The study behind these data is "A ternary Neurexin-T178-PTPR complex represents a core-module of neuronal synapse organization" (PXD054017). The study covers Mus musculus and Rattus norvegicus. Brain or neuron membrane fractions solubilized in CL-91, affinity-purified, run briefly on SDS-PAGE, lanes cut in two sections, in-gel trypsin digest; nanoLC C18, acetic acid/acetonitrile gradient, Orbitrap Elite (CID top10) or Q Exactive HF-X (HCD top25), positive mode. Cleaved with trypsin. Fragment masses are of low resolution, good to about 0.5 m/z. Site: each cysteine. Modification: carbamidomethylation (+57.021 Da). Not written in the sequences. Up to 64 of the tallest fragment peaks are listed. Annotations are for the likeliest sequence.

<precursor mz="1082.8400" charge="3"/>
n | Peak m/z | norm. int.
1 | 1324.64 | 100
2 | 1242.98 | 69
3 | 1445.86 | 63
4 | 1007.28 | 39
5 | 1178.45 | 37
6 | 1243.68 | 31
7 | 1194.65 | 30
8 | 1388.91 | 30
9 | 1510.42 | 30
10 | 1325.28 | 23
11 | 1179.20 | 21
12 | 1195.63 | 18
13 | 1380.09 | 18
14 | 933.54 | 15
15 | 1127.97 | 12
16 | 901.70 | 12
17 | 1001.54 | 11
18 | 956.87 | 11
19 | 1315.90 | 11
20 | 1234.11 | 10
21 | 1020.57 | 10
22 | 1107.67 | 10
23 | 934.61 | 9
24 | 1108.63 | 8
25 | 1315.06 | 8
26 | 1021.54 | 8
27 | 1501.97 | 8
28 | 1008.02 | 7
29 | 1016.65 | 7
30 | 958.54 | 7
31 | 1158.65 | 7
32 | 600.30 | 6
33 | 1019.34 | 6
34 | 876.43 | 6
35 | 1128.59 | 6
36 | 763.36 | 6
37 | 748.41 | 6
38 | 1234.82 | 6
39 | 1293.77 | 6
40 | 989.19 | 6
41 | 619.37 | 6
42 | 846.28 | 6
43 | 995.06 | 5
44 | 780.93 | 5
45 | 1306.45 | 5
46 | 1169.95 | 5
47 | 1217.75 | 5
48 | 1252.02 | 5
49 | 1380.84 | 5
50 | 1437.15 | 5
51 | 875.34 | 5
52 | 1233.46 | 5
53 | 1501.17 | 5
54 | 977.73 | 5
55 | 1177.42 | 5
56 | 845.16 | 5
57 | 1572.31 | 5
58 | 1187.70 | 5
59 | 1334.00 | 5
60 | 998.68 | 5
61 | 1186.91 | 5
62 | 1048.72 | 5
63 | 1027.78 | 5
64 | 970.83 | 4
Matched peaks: 619.37 y6, 748.41 y7 +E, 876.43 y8 +Q, 933.54 y9 +G, 1020.57 y10 +S, 1107.67 y11 +S, 1194.65 y12 +S, 1293.77 y13 +V, 845.16 y16 2+ +EHE, 901.70 y17 2+ +I, 1007.28 y19 2+ +T(-18.01)Q, 1127.97 y21 2+ +QI, 1178.45 y22 2+ +T, 1242.98 y23 2+ +E, 600.30 b5, 763.36 b6 +Y, 977.73 b16 2+, 1315.06 b23 2+ or y24-H2O 2+, 934.61 y9 isotope, 1021.54 y10 isotope, 1108.63 y11 isotope, 1195.63 y12 isotope
Putative IDs:
#1 DIENQYETQIT(-18.01)QIEHEVSSSGQEVQSSAK (weak)
#2 DIENQYETQITQIE(-18.01)HEVSSSGQEVQSSAK (very weak)
#3 DIENQYETQITQIEHE(-18.01)VSSSGQEVQSSAK (very weak)
Source protein: Keratin, type I cytoskeletal 9 (KRT9, P35527); Position in protein: 340-368; Precursor neutral mass: 3245.498 Da